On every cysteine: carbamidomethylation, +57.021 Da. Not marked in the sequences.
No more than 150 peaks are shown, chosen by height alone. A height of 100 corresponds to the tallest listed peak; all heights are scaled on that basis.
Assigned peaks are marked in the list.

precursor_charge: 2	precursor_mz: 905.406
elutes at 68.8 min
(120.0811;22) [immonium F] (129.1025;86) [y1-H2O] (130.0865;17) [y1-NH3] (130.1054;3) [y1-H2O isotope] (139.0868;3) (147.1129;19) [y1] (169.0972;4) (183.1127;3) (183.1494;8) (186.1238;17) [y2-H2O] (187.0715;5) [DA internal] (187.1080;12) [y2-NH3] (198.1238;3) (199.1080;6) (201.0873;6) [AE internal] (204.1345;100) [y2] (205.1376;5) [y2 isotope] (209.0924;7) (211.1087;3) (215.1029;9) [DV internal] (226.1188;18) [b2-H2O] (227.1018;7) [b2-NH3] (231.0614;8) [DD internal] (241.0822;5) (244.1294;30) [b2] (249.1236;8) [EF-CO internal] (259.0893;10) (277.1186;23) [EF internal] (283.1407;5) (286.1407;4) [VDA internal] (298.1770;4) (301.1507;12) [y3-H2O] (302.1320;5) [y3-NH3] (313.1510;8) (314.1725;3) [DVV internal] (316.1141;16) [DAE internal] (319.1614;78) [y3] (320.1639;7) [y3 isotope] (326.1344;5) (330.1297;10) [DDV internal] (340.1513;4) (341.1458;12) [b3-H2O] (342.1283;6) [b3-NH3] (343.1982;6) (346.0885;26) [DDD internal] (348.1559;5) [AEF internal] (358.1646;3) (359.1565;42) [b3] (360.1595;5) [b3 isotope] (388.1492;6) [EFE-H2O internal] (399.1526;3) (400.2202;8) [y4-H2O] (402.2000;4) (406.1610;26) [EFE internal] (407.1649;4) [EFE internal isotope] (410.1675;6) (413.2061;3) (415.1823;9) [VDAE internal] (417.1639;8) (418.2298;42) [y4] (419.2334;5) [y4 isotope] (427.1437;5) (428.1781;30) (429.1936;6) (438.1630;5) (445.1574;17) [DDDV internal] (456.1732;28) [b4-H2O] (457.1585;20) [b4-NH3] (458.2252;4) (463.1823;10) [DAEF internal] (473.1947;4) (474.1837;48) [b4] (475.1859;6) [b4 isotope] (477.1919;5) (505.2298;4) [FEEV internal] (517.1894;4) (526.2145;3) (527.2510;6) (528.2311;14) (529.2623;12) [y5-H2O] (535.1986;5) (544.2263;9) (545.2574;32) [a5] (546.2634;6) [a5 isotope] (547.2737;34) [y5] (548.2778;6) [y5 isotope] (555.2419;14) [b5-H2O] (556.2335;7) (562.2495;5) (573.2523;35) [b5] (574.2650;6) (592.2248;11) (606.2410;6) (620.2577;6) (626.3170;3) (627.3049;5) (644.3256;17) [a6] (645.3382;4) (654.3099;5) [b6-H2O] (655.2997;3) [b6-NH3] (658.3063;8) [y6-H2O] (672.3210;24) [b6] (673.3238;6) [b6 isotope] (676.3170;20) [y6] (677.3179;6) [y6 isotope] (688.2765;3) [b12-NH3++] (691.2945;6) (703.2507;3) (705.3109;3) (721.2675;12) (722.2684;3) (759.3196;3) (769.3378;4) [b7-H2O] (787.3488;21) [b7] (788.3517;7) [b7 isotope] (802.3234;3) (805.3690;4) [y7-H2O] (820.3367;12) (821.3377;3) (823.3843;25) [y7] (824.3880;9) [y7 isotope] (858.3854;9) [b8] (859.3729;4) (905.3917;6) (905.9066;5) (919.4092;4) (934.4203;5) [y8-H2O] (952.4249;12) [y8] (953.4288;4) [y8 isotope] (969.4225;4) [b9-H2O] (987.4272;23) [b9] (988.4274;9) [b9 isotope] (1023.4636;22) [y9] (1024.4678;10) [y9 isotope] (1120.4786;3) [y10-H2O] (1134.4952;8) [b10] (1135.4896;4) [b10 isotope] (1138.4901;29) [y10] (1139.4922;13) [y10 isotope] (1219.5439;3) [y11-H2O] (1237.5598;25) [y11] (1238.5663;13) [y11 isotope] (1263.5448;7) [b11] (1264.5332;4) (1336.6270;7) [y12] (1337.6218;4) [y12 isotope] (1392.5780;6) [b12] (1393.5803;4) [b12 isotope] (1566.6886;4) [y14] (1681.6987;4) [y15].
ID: KDDDVVDAEFEEVDGK [confident]
Calculated monoisotopic mass: 1808.7952 Da
Intensity explained: 80%
Cleavages seen: 15 of 15
Protein match: Chaperone protein DnaK (dnaK, B4F2V5)
Protein's organism: Proteus mirabilis
Observed mass: 1808.797 Da
Order not fixed by the main ion series: none

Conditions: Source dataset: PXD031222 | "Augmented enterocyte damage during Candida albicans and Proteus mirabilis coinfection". Species in the dataset: Candida albicans and Proteus mirabilis HI4320. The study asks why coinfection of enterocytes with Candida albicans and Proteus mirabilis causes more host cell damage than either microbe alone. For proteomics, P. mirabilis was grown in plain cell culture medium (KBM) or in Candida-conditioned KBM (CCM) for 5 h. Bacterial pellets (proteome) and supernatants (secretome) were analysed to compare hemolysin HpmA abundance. Experimental condition: strain: HI4320; medium: KBM cell culture medium; treatment: none (unconditioned medium); time: 5 h. Enzyme: trypsin. Recorded on Q Exactive HF.